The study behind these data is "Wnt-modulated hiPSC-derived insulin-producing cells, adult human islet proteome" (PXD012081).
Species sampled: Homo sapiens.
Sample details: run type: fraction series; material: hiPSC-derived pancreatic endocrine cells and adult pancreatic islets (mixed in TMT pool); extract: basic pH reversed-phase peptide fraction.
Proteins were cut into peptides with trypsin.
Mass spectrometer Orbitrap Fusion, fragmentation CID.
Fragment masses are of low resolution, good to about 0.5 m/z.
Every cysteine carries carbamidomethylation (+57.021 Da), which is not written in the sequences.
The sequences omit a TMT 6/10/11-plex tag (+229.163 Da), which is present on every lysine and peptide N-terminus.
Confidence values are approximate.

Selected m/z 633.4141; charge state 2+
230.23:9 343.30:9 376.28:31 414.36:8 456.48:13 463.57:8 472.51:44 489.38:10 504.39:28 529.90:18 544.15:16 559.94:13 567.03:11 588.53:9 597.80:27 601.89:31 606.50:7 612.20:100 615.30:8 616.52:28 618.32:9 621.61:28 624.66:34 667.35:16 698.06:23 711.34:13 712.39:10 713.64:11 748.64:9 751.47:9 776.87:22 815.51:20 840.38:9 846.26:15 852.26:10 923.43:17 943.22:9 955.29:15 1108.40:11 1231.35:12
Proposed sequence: LATYVLK [99%]
Calculated mass: 1264.8161 Da | Precursor error: -1.9 ppm | Matched intensity: 17% | Backbone bonds with an ion: 6 of 6 | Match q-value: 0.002 | Neutral mass: 1264.814 Da | Order not shown by the fragments: none
Assignments:
376.28: y1
489.38: y2
588.53: y3
751.47: y4
923.43: y6
343.30: b1
414.36: b2
624.66: p-H2O++